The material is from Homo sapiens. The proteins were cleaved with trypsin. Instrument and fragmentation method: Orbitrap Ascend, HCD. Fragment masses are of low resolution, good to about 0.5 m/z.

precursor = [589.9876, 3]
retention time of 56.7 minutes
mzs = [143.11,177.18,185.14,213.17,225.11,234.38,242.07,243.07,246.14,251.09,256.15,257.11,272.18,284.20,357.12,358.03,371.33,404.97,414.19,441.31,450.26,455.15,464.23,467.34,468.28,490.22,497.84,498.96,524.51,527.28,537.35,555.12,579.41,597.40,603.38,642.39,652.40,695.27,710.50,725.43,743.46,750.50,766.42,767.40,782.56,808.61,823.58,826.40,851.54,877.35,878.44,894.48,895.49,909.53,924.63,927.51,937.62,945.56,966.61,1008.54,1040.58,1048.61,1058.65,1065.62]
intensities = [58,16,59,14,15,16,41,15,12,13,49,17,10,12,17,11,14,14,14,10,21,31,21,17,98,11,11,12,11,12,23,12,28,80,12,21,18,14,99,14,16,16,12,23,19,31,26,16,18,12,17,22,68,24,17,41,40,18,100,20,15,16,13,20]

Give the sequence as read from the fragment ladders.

For the precursor at m/z 589.9876 in charge state 3+, the neutral mass is 1766.941 Da.

Take water plus a proton (19.018) as the start and read the y series from the C-terminus:
y(n) 185.14: +166.12 = a gap that this step does not resolve
y(n) 272.18: +87.04 = S
y(n) 371.33: +99.15 = V
y(n) 468.28: +96.95 = P
y(n) 597.40: +129.12 = E
y(n) 710.50: +113.10 = L/I
y(n) 823.58: +113.08 = L/I
y(n) 924.63: +101.05 = T
Step from the last y ion to MH+: 843.32 = a gap that this step does not resolve

Stepping through the b ions from the N-terminus, beginning from a proton (1.007):
b(n) 414.19: +413.18 = a gap that this step does not resolve
b(n) 527.28: +113.09 = L/I
b(n) 642.39: +115.11 = D
b(n) 743.46: +101.07 = T
b(n) 945.56: +202.10 = tentatively A + M, or D + S, or T + T, order unknown
b(n) 1058.65: +113.09 = L/I

Between the cleavages of b 743.46 and y 924.63, by the precursor mass: 100.87 = T

Putting the steps together: <413.18>LDTTTLLEPVS<166.12>. This is not a full sequence. Mass does not tell L from I, so L stands for either.

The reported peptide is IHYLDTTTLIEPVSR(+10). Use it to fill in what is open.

Gap 413.18 -> IHY (413.206)
Gap 166.12 -> R(+10) (166.109)
Whole peptide: calculated 1766.944 Da, measured 1766.941.

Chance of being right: 0.99
Identified fragments:
185.14,y(1)
272.18,y(2)
371.33,y(3)
468.28,y(4)
597.40,y(5)
710.50,y(6)
823.58,y(7)
924.63,y(8)
414.19,b(3)
527.28,b(4)
642.39,b(5)
743.46,b(6)
945.56,b(8)
1058.65,b(9)
579.41,y(5)-H2O
725.43,b(6)-H2O
927.51,b(8)-H2O
1040.58,b(9)-H2O